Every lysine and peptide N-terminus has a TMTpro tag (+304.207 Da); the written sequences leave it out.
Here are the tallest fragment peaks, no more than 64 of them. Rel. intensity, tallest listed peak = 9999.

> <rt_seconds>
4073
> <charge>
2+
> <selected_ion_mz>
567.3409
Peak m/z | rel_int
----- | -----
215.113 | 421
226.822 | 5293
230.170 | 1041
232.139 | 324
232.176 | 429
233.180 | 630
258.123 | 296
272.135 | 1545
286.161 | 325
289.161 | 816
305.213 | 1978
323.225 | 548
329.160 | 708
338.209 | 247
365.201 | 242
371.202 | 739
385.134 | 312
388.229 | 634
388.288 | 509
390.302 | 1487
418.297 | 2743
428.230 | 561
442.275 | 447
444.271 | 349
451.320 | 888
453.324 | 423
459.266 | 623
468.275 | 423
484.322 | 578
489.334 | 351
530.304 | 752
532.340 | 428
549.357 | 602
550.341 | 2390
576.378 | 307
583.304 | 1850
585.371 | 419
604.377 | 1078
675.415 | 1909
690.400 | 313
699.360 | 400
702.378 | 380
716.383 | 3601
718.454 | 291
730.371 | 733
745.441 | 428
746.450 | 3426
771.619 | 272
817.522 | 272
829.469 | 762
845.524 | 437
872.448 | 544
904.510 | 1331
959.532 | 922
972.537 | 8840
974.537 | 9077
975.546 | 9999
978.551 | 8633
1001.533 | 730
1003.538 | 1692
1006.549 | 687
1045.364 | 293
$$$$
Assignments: 215.11 (y2-NH3), 232.14 (y2), 272.14 (y3-NH3), 289.16 (y3), 305.21 (tag ion), 329.16 (int(WAA)), 371.20 (y4-NH3), 388.23 (y4), 390.30 (a1), 418.30 (b1), 428.23 (int(WAAV)), 459.27 (y5), 530.30 (y6), 576.38 (a2), 604.38 (b2), 675.42 (b3), 699.36 (y7-NH3), 716.38 (y7), 718.45 (a4), 746.45 (b4), 817.52 (a5), 845.52 (b5)
ID: IWAAVGGR
Reliability: low, 50%
Runners-up: LWAAVGGR (low, 50%)

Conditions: Proteins were proteolysed with trypsin. Measurements were performed with Orbitrap Fusion Lumos as the instrument.